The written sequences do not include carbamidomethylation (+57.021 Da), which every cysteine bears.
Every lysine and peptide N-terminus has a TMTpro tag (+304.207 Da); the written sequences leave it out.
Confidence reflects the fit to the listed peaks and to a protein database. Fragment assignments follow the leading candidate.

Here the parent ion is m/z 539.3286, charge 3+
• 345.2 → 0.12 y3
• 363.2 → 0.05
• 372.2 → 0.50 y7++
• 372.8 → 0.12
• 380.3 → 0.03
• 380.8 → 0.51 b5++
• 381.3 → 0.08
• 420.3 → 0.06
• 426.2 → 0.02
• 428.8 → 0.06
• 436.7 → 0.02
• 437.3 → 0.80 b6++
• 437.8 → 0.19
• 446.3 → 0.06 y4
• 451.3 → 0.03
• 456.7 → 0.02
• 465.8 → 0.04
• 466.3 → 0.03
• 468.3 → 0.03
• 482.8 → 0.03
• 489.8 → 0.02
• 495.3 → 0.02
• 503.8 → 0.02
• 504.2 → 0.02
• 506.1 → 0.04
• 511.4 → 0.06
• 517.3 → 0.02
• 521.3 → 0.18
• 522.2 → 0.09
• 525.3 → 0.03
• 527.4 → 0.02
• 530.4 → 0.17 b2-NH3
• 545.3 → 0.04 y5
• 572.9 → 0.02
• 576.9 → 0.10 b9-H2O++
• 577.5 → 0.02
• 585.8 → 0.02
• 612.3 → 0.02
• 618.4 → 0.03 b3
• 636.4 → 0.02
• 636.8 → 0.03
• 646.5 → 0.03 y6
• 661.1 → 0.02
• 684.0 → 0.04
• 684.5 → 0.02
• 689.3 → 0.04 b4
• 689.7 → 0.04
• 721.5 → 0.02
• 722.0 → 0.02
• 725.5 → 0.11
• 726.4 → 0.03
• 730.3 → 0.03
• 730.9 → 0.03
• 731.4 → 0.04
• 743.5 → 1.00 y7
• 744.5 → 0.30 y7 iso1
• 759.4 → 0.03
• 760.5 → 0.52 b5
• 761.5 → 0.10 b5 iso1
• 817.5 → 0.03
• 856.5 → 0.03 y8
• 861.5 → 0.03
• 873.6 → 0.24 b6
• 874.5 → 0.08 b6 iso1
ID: ELAAALPTVTLGR
Confidence in the match: confident, 99%
Modifications: only the fixed ones; Theoretical neutral mass: 1614.9629 Da; Backbone bonds with an ion: 8 of 12; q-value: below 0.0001; From protein: Maltokinase (KY5_5577c, A0A291QGM6); Observed mass: 1614.964 Da; Stretches of unproven order: E1-A3, L11-R13

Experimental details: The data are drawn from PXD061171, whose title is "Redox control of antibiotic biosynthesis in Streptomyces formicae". The sample was prepared from Streptomyces formicae. Sample conditions: material: whole-cell biomass; medium: SFM agar; time: 5 days growth. The sample was digested using trypsin. Tandem mass spectra were obtained on Orbitrap Eclipse by means of CID fragmentation. Fragment m/z values are accurate only to about 0.5.